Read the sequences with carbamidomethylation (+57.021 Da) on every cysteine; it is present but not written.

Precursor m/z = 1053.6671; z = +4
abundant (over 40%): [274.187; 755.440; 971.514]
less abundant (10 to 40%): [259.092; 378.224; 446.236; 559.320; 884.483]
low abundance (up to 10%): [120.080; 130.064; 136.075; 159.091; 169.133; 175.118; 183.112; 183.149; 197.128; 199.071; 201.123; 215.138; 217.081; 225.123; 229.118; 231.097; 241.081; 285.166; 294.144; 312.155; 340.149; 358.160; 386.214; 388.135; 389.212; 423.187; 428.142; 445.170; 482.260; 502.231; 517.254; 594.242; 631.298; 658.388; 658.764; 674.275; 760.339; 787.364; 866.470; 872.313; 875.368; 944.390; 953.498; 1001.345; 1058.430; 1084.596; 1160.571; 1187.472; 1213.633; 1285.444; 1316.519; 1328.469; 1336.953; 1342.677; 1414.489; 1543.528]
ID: RGATMNEDS[+79.9663]NEEEEES[+79.9663]ENDWEEVEELSEPVLGDVR (almost certain)
Chemical formula: C164H253N45O79P2S; Mass error: +0.8 ppm; Intensity explained: 90%; Bonds covered: 21 of 34; Protein: DNA repair protein complementing XP-C cells (XPC, Q01831); Residues: 114-148; Residues whose order the peaks leave open: R1-A3, S9-E11, E14-V23
Identified fragments: [(159.091, "W immonium"), (169.133, "internal-PV-CO"), (175.118, "y1+"), (183.112, "internal-LS-H2O"), (197.128, "internal-PV"), (199.071, "internal-SE-H2O"), (201.123, "internal-LS"), (217.081, "internal-SE"), (229.118, "internal-EV"), (231.097, "internal-EE-CO"), (241.081, "internal-EE-H2O"), (259.092, "internal-EE"), (274.187, "y2+"), (285.166, "b3+"), (340.149, "internal-EEV-H2O"), (358.160, "internal-EEV"), (378.224, "y7++"), (386.214, "b4+"), (388.135, "internal-EEE"), (389.212, "y3+"), (445.170, "internal-WEE"), (446.236, "y4+"), (482.260, "internal-PVLGD"), (517.254, "b5+"), (559.320, "y5+"), (594.242, "b11-H3PO4++"), (631.298, "b6+"), (658.388, "y6+"), (658.764, "b12-H3PO4++"), (755.440, "y7+"), (760.339, "b7+"), (866.470, "y8-H2O+"), (875.368, "b8+"), (884.483, "y8+"), (944.390, "b9-H3PO4+"), (953.498, "y9-H2O+"), (971.514, "y9+"), (1058.430, "b10-H3PO4+"), (1084.596, "y10+"), (1187.472, "b11-H3PO4+"), (1213.633, "y11+"), (1285.444, "b11+"), (1316.519, "b12-H3PO4+"), (1336.953, "b22-H3PO4++"), (1342.677, "y12+"), (1414.489, "b12+"), (1543.528, "b13+")]

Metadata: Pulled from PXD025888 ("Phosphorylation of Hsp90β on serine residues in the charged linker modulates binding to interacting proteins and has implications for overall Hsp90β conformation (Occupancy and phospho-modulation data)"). Species: Homo sapiens. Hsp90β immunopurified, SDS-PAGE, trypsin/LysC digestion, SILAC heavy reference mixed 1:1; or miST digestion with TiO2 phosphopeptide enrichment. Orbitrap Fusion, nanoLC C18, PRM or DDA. The peptides were measured on Orbitrap Fusion.